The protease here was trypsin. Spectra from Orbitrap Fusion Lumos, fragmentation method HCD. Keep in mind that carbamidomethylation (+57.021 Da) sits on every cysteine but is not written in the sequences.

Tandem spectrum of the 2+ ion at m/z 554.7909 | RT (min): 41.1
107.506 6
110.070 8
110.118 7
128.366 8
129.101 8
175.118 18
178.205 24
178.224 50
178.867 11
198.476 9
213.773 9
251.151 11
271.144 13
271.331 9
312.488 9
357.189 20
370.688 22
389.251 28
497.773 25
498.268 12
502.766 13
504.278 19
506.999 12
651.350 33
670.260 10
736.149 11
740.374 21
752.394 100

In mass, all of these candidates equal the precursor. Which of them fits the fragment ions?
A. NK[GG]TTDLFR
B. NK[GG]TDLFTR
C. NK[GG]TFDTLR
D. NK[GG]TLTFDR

NK[GG]TFDTLR, choice C. Counting the matched b and y ions gives 5 for A, 5 for B, 7 for C and 5 for D.

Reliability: 0.99
Peaks accounted for: {"y6": 752.39, "y5": 651.35, "y3": 389.25, "y7^2": 497.77, "b2": 357.19, "y4": 504.28, "y1": 175.12}